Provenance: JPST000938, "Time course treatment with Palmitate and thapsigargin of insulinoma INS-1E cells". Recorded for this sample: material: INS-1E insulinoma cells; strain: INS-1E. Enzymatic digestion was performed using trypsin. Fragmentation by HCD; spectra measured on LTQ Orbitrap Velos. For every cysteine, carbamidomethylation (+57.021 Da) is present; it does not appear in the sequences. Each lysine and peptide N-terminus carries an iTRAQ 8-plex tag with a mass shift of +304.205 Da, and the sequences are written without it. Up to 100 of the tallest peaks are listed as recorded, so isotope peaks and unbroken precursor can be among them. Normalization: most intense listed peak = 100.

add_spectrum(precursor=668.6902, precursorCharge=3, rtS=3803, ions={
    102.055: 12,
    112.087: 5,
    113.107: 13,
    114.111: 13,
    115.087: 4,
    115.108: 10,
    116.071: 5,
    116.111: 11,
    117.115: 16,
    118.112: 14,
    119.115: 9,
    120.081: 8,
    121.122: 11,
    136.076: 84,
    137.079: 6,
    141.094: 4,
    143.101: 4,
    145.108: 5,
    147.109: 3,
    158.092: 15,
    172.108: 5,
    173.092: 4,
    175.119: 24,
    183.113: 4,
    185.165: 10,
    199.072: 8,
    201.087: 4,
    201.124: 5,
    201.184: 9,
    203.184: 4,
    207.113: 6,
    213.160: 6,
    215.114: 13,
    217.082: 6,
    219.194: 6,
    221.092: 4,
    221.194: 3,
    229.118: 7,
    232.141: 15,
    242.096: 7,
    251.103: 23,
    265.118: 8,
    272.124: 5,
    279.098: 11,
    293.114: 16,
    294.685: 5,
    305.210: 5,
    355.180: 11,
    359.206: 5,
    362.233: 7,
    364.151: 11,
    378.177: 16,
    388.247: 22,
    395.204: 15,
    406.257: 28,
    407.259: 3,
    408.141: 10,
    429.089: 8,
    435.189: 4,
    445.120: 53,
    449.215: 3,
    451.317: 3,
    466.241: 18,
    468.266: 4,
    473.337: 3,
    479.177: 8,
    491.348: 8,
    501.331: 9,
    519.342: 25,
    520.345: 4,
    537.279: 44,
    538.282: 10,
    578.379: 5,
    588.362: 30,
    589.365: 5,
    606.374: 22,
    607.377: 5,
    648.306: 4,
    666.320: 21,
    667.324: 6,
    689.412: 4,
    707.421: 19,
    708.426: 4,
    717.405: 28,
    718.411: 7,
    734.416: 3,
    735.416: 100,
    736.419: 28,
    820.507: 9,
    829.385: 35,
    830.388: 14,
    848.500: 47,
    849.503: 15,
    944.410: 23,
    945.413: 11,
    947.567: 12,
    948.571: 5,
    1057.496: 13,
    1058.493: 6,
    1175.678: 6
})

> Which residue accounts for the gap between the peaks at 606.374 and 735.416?
That is a gap of 129.042, so it matches glutamate (E) (residue mass 129.043).

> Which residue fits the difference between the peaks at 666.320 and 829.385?
A gap of 163.065 fits tyrosine (Y), residue mass 163.063.

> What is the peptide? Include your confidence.
TLSELVLDYEAAYGR, probability 99%

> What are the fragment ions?
102.055 = imm(E), 112.087 = imm(R-17), 113.107 = reporter ion, 114.111 = reporter ion, 115.108 = reporter ion, 116.111 = reporter ion, 117.115 = reporter ion, 118.112 = reporter ion, 119.115 = reporter ion, 121.122 = reporter ion, 136.076 = imm(Y), 137.079 = imm(Y) isotope, 158.092 = y1-17, 173.092 = int EA-28, 175.119 = y1, 183.113 = int LS-18, 185.165 = int LV-28, 199.072 = int SE-18, 201.087 = int EA, 201.124 = int LS, 213.160 = int LV, 215.114 = y2-17, 217.082 = int SE, 221.092 = int YG, 229.118 = int LD, 232.141 = y2, 251.103 = int DY-28, 265.118 = int YE-28, 272.124 = int EAA, 279.098 = int DY, 293.114 = int YE, 305.210 = tag ion, 364.151 = int YEA, 378.177 = y3-17, 395.204 = y3, 406.257 = b1, 407.259 = b1 isotope, 408.141 = int DYE, 435.189 = int YEAA, 449.215 = y4-17, 466.241 = y4, 479.177 = int DYEA, 491.348 = a2, 501.331 = b2-18, 519.342 = b2, 520.345 = b2 isotope, 537.279 = y5, 538.282 = y5 isotope, 578.379 = a3, 588.362 = b3-18, 589.365 = b3-18 isotope, 606.374 = b3, 607.377 = b3 isotope, 648.306 = y6-18, 666.320 = y6, 667.324 = y6 isotope, 707.421 = a4, 708.426 = a4 isotope, 717.405 = b4-18, 718.411 = b4-18 isotope, 735.416 = b4, 736.419 = b4 isotope, 820.507 = a5, 829.385 = y7, 830.388 = y7 isotope, 848.500 = b5, 849.503 = b5 isotope, 944.410 = y8, 945.413 = y8 isotope, 947.567 = b6, 948.571 = b6 isotope, 1057.496 = y9, 1058.493 = y9 isotope, 1175.678 = b8

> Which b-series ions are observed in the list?
b1, b2, b3, b4, b5, b6 and b8.

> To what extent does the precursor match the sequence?
The mass error is -1.5 ppm, as the calculated m/z is 668.6912.